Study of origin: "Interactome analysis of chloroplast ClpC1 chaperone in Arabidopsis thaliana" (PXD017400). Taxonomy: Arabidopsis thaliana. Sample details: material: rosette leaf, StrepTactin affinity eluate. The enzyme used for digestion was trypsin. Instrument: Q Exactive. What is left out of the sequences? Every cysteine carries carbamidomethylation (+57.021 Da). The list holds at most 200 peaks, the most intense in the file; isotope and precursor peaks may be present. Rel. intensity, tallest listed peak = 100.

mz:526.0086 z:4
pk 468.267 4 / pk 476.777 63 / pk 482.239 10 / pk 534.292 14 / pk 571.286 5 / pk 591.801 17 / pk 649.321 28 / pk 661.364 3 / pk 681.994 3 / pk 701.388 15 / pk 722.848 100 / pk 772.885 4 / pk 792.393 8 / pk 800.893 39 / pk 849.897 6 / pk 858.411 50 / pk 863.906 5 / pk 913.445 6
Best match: ATNVDGVFDDDPKRNPNAR (probable, 90%)
Calculated mass: 2099.9984 Da
Precursor error: +3.3 ppm
Share of listed intensity explained: 91%
Ion assignments: {"468.267": "y8-NH3^2", "476.777": "y8^2", "482.239": "y12^3", "534.292": "y9^2", "571.286": "y5", "591.801": "y10^2", "649.321": "y11^2", "722.848": "y12^2", "792.393": "y14-NH3^2", "800.893": "y14^2", "849.897": "y15-NH3^2", "858.411": "y15^2"}